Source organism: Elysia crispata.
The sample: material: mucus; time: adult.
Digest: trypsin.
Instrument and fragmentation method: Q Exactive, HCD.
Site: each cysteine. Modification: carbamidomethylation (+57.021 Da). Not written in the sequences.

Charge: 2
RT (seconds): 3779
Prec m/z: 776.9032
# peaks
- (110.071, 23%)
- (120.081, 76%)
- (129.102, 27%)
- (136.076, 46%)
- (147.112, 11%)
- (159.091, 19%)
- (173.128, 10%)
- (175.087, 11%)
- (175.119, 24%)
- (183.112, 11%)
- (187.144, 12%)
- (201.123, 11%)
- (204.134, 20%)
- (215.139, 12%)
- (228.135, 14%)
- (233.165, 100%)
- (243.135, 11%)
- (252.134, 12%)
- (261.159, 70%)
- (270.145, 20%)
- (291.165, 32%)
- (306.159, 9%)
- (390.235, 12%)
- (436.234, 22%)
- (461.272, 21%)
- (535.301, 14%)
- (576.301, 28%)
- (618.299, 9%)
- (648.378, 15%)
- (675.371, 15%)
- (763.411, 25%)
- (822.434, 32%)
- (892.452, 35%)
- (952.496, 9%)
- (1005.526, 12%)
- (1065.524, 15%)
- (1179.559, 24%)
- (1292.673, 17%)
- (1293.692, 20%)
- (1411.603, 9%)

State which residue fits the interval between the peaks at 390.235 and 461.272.
Gap: 71.037 | Match: alanine (A) | Residue mass: 71.037

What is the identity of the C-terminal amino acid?
The residue is lysine (K).

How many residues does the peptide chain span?
14 residues.

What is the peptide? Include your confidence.
IFINNEFVDAVSGK - very strong, 99%

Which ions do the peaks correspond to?
imm. F 120.081, y1-H2O 129.102, y1 147.112, y2 204.134, internal IN 228.135, a2 233.165, b2 261.159, y3 291.165, y4 390.235, y5 461.272, y6 576.301, y7 675.371, y8 822.434, y10 1065.524, y11 1179.559, y12 1292.673

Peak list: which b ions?
b2.

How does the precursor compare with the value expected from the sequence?
Taking 776.9039 as the calculated m/z, the error equals -0.9 ppm.